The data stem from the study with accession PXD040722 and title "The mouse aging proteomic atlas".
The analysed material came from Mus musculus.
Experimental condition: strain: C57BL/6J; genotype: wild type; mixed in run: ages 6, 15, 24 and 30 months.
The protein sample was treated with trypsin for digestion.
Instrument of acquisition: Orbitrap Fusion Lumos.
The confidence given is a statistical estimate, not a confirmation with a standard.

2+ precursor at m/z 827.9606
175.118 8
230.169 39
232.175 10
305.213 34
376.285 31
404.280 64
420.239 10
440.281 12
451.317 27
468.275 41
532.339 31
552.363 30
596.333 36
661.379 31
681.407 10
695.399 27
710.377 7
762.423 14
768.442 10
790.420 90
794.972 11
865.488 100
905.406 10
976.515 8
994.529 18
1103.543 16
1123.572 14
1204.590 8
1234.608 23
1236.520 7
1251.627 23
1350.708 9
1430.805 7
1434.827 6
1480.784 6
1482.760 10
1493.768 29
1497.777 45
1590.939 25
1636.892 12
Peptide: [TMTpro]-VQEEPSETK[TMTpro]
Conf.: confident
Modifications: a TMTpro tag on the N-terminus and a TMTpro tag on K9 | Chemical formula: C59[13C]14H121N13[15N]4O25 | Precursor error: -0.3 ppm | Matched intensity: 61% | Bond coverage: 8 of 8 | Precursor neutral mass: 1653.907 Da
Annotation: 865.488 (y_5), 790.420 (b_4), 404.280 (b_1), 305.213 (tag ion), 376.285 (a_1), 532.339 (b_2), 661.379 (b_3), 552.363 (y_2), 451.317 (y_1), 1234.608 (y_8-NH3), 1251.627 (y_8), 994.529 (y_6), 1103.543 (b_7), 1123.572 (y_7), 762.423 (a_4), 681.407 (y_3), 768.442 (y_4), 1204.590 (b_8), 976.515 (y_6-H2O)